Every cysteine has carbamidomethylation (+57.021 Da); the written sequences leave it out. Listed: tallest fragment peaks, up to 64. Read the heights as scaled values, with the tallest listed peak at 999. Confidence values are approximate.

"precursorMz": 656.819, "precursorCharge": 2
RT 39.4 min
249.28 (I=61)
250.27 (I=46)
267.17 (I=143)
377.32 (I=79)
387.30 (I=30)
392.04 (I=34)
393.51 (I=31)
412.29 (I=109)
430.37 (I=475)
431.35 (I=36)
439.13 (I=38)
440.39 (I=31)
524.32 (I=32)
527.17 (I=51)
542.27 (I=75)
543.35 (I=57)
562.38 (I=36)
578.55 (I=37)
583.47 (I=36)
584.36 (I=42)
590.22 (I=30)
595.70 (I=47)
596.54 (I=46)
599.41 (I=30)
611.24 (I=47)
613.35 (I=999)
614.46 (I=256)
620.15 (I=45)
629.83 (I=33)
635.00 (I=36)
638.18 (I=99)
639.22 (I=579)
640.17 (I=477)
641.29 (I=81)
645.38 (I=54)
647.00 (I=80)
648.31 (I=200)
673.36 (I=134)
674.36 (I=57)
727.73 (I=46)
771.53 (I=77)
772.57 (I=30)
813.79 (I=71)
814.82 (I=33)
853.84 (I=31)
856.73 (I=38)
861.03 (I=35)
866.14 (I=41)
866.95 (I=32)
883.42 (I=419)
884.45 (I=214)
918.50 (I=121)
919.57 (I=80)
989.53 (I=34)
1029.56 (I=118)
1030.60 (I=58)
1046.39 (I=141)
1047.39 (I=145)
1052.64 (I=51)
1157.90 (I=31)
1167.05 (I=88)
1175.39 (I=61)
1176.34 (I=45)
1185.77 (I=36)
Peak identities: y(4) at 430.37, y(7) at 771.53, y(8) at 918.50, y(9) at 1046.39, b(2) at 267.17, b(4) at 542.27, b(5) at 673.36, b(7) at 883.42, y(4)-H2O at 412.29, y(9)-NH3 at 1029.56, b(4)-H2O at 524.32, y(4) isotope at 431.35, b(5) isotope at 674.36, y(7) isotope at 772.57, b(7) isotope at 884.45, y(8) isotope at 919.57, y(9)-NH3 isotope at 1030.60
Peptide call: HEQFMPIPADK (99%)
Elemental formula: C59H89N15O17S; Explained intensity: 34%; Taxon: Mus musculus; Observed mass: 1311.623 Da; Order not fixed by the main ion series: H1-E2, P6-I7, P8-K11

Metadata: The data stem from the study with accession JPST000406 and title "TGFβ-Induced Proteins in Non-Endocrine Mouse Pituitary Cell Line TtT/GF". The sample derives from Mus musculus. Conditions of this sample: strain: TtT/GF; material: cultured cells; silac mix: vehicle (light) and TGFβ (heavy); fraction: fraction 6. Protease used: trypsin. For these measurements the instrument was LTQ Orbitrap. MS2 resolution: low (0.5 m/z tolerance).